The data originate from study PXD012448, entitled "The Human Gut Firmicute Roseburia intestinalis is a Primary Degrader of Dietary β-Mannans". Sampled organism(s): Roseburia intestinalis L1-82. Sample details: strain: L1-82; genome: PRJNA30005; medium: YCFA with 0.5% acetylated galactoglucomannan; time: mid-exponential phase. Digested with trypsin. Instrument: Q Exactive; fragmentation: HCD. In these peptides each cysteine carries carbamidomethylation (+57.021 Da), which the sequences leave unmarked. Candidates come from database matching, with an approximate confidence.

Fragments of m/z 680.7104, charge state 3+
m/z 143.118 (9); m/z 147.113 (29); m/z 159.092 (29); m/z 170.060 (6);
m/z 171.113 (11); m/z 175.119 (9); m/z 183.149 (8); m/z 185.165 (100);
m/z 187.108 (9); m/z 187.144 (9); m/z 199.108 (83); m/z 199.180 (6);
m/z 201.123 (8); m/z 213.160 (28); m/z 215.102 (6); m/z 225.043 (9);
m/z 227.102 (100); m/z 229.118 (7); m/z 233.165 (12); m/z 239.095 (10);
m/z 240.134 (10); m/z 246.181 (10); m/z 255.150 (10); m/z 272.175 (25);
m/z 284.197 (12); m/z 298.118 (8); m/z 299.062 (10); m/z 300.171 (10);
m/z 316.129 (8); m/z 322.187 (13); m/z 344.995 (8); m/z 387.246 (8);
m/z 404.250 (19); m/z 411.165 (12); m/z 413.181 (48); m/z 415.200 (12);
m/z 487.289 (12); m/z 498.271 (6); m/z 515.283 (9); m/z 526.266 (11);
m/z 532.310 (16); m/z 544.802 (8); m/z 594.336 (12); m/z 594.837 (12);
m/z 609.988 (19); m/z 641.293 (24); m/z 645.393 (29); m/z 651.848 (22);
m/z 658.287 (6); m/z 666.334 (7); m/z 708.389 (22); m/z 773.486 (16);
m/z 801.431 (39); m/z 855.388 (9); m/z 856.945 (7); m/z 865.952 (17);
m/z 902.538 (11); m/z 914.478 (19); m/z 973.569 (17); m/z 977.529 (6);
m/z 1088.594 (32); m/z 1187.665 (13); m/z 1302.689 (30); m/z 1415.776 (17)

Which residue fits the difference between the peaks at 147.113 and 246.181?
The peaks are 99.068 apart, matching valine (V) with residue mass 99.068.

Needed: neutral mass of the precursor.
Subtract 1.00728 from the m/z and multiply the result by 3: 2039.109 Da.

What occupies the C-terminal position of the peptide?
K = lysine.

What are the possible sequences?
LVPEWLDVDAEKLQGTVK
Probability: 99%

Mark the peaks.
147.113  y1
246.181  y2
404.250  y4
532.310  y5
645.393  y6
773.486  y7
387.246  y7 2+
902.538  y8
973.569  y9
487.289  y9 2+
1088.594  y10
544.802  y10 2+
1187.665  y11
594.336  y11 2+
1302.689  y12
651.848  y12 2+
1415.776  y13
708.389  y13 2+
801.431  y14 2+
865.952  y15 2+
914.478  y16 2+
609.988  y16 3+
213.160  b2
515.283  y5-NH3
856.945  y15-H2O 2+
185.165  a2
187.108  DV-CO internal
199.108  PE-CO internal
201.123  TV internal
215.102  DV internal
227.102  PE internal
229.118  LD internal
272.175  WL-CO internal
298.118  EW-H2O internal
300.171  WL internal
316.129  EW internal
413.181  PEW internal
415.200  WLD internal
526.266  PEWL internal
641.293  PEWLD internal
159.092  imm. W
594.837  y11 2+ M+1